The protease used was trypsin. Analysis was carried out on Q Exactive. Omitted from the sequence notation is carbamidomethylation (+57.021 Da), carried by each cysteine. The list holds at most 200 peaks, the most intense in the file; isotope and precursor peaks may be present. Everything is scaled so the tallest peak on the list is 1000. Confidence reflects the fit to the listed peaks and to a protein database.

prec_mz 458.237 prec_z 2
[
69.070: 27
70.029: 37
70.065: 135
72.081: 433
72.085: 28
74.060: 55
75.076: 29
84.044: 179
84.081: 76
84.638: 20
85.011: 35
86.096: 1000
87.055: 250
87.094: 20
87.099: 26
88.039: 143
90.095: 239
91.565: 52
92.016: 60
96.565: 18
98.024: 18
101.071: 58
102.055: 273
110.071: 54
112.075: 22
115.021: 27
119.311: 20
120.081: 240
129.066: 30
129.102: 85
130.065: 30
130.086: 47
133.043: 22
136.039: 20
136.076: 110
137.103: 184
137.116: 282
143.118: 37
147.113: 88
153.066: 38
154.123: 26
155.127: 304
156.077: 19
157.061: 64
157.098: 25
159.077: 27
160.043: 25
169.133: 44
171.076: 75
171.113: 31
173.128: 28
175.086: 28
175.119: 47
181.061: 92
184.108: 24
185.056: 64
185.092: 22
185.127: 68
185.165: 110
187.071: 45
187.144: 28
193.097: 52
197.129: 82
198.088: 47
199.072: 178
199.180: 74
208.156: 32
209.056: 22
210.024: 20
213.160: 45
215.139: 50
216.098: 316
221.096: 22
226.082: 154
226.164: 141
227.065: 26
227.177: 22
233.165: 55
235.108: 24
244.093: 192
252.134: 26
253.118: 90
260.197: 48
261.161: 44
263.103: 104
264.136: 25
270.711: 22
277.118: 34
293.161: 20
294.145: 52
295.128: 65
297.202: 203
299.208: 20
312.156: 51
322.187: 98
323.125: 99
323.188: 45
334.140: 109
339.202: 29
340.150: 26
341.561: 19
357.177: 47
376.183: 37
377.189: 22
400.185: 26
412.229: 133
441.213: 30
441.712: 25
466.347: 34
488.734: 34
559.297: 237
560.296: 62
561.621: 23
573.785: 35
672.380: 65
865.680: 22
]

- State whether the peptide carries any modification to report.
  Yes, the peptide carries a heavy SILAC label on K8.

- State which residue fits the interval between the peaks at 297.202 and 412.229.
  The two peaks differ by 115.027; this matches aspartate (D), residue mass 115.027.

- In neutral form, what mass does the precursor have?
  In daltons, 914.459, from (m/z − 1.00728) × 2.

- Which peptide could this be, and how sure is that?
    NELFDAAK[+8.0142]: almost certain

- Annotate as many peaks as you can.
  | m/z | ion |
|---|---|
| 84.04 | Imm-E-H2O |
| 86.10 | Imm-L/I |
| 87.06 | a1 |
| 87.10 | Imm-L/I M+1 |
| 88.04 | Imm-D |
| 102.06 | Imm-E |
| 120.08 | Imm-F |
| 137.12 | y1-H2O |
| 155.13 | y1 |
| 208.16 | y2-H2O |
| 216.10 | a2 |
| 226.08 | b2-H2O |
| 226.16 | y2 |
| 227.07 | b2-NH3 |
| 244.09 | b2 |
| 297.20 | y3 |
| 334.14 | int. FDA |
| 340.15 | b3-NH3 |
| 357.18 | b3 |
| 412.23 | y4 |
| 559.30 | y5 |
| 560.30 | y5 M+1 |
| 672.38 | y6 |